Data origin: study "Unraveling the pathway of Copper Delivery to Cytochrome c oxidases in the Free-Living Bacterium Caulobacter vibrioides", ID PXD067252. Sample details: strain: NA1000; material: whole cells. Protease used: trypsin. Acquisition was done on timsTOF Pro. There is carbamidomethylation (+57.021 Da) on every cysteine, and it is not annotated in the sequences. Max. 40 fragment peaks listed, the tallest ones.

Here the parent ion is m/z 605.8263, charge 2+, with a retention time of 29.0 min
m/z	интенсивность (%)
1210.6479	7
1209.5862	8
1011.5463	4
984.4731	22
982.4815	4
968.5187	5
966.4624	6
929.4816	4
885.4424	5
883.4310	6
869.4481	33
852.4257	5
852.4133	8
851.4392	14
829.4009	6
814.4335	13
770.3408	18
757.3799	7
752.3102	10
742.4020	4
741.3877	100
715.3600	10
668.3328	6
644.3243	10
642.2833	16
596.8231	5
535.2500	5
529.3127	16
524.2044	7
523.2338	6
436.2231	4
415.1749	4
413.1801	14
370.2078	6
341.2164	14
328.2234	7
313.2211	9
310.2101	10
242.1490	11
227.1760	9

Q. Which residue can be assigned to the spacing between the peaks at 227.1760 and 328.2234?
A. The separation is 101.0474, consistent with threonine (T) at residue mass 101.0477.

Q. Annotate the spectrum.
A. 413.1801 (y4); 642.2833 (y6); 770.3408 (y7); 883.4310 (y8); 984.4731 (y9); 227.1760 (b2); 328.2234 (b3); 523.2338 (y5-H2O); 524.2044 (y5-NH3); 966.4624 (y9-H2O); 310.2101 (b3-H2O); 596.8231 (p-H2O 2+); 1210.6479 (p)

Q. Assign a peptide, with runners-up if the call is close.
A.
  LLTLQTQGAEH: very high, 99%

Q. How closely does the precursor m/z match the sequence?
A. The calculated m/z is 605.8250, so the error is +2.2 ppm.

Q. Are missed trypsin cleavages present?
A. Missed sites: 0.

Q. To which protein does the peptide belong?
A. HerA helicase-related ATPase (CCNA_00088, A0A0H3C2P9), residues 190 to 200.

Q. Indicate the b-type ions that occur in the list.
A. b2 and b3.